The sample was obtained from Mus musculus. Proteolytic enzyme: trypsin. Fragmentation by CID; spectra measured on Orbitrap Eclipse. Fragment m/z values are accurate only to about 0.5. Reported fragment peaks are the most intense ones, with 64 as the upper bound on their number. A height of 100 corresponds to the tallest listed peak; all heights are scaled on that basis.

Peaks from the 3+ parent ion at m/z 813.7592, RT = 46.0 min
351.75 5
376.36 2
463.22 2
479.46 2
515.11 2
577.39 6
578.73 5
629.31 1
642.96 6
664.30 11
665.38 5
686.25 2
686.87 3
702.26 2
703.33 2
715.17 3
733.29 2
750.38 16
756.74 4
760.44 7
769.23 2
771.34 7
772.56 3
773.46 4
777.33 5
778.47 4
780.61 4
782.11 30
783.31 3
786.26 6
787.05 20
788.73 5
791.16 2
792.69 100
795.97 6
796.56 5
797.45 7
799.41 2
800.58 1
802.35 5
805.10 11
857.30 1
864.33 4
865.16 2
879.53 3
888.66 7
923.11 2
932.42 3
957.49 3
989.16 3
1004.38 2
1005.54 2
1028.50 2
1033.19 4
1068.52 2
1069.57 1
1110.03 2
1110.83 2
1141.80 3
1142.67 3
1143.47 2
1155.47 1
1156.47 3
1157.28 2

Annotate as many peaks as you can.
463.22 y2 +SK[+229.1629], 577.39 y3 +N, 664.30 y4 +S, 864.33 y6 +SL, 1068.52 y8 +GM[+15.9949], 957.49 b7, 1028.50 b8 +A, 1156.47 b9 +Q, 686.25 b11^2 +QS, 797.45 b5-H2O, 665.38 y4 iso1, 865.16 y6 iso1, 1069.57 y8 iso1, 1157.28 b9 iso1

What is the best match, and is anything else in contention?
[+229.1629]-NRSDIAAAQQSGM[+15.9949]SLSNSK[+229.1629] [firm, 99%]

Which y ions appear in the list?
y2, y3, y4, y6 and y8.

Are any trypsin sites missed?
After R2; 1 in total.

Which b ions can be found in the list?
b7, b8, b9 and b11.